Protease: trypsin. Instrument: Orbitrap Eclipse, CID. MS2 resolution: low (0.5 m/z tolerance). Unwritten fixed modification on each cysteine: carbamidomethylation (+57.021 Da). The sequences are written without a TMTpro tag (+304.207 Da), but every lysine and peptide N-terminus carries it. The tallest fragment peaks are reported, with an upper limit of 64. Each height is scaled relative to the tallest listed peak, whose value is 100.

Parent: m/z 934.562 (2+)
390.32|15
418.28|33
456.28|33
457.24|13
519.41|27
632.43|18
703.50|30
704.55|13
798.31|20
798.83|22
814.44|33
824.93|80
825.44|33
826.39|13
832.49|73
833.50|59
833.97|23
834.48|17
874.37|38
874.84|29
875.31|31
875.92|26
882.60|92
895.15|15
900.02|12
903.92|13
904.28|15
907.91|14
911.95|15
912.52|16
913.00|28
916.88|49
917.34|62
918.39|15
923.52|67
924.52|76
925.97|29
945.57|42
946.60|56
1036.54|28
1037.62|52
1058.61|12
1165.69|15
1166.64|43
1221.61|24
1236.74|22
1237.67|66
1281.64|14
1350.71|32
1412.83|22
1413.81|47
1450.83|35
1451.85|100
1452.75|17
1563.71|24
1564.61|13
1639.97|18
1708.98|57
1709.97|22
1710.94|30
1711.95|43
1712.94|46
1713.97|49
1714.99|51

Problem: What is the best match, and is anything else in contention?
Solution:
1) LTLAELPQLEPLAR, 0.99

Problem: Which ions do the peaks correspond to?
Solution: 390.32 -> a1, 418.28 -> b1, 456.28 -> y4, 457.24 -> y4 13C, 519.41 -> b2, 632.43 -> b3, 703.50 -> b4, 704.55 -> b4 13C, 814.44 -> b5-H2O, 832.49 -> b5, 923.52 -> y8, 945.57 -> b6, 1036.54 -> y9, 1165.69 -> y10, 1236.74 -> y11, 1412.83 -> b10, 1450.83 -> y13

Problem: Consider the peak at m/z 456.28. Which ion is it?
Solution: You are looking at y4 at m/z 456.28, which corresponds to the last 4 residues (PLAR), charge 1+.

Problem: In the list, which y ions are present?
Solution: y4, y8, y9, y10, y11 and y13.

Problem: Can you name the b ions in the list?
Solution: b1, b2, b3, b4, b5, b6 and b10.